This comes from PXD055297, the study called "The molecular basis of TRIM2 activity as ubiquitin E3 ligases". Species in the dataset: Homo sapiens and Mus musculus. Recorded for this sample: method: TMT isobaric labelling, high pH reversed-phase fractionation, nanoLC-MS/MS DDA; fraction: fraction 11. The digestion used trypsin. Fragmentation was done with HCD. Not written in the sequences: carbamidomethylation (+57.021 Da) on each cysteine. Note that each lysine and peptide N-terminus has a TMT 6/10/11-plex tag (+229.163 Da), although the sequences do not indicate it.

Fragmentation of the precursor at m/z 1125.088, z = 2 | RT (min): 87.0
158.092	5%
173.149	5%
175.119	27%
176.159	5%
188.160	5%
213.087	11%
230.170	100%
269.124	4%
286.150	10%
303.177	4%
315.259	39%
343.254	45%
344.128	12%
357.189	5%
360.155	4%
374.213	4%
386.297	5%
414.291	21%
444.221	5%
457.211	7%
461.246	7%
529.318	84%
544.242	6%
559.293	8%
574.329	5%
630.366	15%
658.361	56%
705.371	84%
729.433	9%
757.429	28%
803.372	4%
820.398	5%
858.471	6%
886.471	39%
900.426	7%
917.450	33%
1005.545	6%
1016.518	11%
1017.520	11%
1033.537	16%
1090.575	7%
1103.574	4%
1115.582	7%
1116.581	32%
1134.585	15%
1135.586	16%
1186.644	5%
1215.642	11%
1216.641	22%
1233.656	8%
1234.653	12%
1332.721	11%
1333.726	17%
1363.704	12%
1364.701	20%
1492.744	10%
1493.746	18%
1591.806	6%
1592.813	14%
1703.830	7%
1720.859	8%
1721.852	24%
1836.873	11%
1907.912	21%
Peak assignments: 175.12 is y(1) +R, 303.18 is y(2) +Q, 374.21 is y(3) +A, 461.25 is y(4) +S, 574.33 is y(5) +L, 705.37 is y(6) +M, 820.40 is y(7) +D, 917.45 is y(8) +P, 1016.52 is y(9) +V, 1115.58 is y(10) +V, 1216.64 is y(11) +T, 1363.70 is y(12) +F, 1492.74 is y(13) +E, 1591.81 is y(14) +V, 1720.86 is y(15) +E, 343.25 is b(1) +I, 414.29 is b(2) +A, 529.32 is b(3) +D, 658.36 is b(4) +E, 757.43 is b(5) +V, 886.47 is b(6) +E, 1033.54 is b(7) +F, 1134.59 is b(8) +T, 1233.66 is b(9) +V, 1332.72 is b(10) +V, 158.09 is y(1)-NH3, 286.15 is y(2)-NH3, 357.19 is y(3)-NH3, 444.22 is y(4)-NH3, 803.37 is y(7)-NH3, 900.43 is y(8)-NH3, 1703.83 is y(15)-NH3, 1215.64 is b(9)-H2O, 315.26 is a(1), 386.30 is a(2), 630.37 is a(4), 729.43 is a(5), 858.47 is a(6), 1005.55 is a(7), 1116.58 is parent-NH3^2, 213.09 is PD internal, 344.13 is PDM internal, 457.21 is PDML internal, 544.24 is PDMLS internal, 230.17 is intact tag, 1017.52 is y(9) iso1, 1135.59 is b(8) iso1, 1234.65 is b(9) iso1, 1333.73 is b(10) iso1, 1364.70 is y(12) iso1, 1493.75 is y(13) iso1
Call: IADEVEFTVVPDMLSAQR
How sure: 0.99
PTMs: only the fixed ones
Elemental formula: C96[13C]4H162N23[15N]O32S
Monoisotopic mass: 2248.1612 Da
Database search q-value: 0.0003
Observed mass: 2248.161 Da
Order not shown by the fragments: none